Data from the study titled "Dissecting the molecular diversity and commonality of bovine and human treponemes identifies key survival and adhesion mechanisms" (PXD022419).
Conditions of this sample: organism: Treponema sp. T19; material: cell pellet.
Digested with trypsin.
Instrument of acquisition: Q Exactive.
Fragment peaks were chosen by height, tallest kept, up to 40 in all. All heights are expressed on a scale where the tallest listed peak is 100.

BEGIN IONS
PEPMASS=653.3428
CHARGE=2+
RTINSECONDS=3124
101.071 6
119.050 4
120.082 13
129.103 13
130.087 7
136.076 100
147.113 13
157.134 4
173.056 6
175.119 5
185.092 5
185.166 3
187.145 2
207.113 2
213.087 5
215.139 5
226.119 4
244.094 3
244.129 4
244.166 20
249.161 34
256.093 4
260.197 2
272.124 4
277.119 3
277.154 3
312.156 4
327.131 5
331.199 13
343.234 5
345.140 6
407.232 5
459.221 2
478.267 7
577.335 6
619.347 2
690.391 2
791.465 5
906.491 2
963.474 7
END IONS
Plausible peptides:
* DGVQDTIVFSPK: 0.99
Mods: none
Theoretical neutral mass: 1304.6612 Da
Share of listed intensity explained: 38%
Cleavages seen: 9 of 11
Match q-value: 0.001
Order not shown by the fragments: D1-G2, T6-I7
Peaks accounted for:
mz,ion
101.071,Imm-Q
120.082,Imm-F
129.103,y(1)-H2O
130.087,y(1)-NH3
147.113,y(1)
173.056,b(2)
244.129,a(3)
244.166,y(2)
272.124,b(3)
327.131,internal-QDT-H2O
331.199,y(3)
345.140,internal-QDT
478.267,y(4)
577.335,y(5)
791.465,y(7)
906.491,y(8)